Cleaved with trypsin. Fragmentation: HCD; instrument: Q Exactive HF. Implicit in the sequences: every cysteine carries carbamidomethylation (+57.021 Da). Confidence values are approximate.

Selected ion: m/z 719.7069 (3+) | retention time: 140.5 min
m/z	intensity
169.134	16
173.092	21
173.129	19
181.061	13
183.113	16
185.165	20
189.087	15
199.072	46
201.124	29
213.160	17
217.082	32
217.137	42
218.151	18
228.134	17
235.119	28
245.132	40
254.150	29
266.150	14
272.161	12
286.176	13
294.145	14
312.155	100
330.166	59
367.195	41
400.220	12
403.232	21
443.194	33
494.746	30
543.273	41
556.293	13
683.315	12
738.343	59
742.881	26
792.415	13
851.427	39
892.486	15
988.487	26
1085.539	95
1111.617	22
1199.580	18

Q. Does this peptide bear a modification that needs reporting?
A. No reportable modification.

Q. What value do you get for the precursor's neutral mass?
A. In daltons, 2156.099, from (m/z − 1.00728) × 3.

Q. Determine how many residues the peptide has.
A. Length: 20 residues.

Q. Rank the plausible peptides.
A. ESLMLVTALNPHIGYDNAAK
Chance of being right: 0.99
Close rivals: none in contention

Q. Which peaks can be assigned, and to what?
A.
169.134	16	unassigned
173.092	21	int. TA
173.129	19	unassigned
181.061	13	unassigned
183.113	16	unassigned
185.165	20	int. LV-CO
189.087	15	a2
199.072	46	b2-H2O
201.124	29	y2-NH3
213.160	17	int. LV
217.082	32	b2
217.137	42	int. LM-CO
218.151	18	y2
228.134	17	int. LN
235.119	28	int. PH
245.132	40	int. LM
254.150	29	unassigned
266.150	14	unassigned
272.161	12	y3-NH3
286.176	13	int. TAL
294.145	14	unassigned
312.155	100	b3-H2O
330.166	59	b3
367.195	41	unassigned
400.220	12	int. TALN
403.232	21	y4
443.194	33	b4-H2O
494.746	30	y9++
543.273	41	y10++
556.293	13	unassigned
683.315	12	int. PHIGYD
738.343	59	y7
742.881	26	y14++
792.415	13	y15++
851.427	39	y8
892.486	15	unassigned
988.487	26	y9
1085.539	95	y10
1111.617	22	unassigned
1199.580	18	y11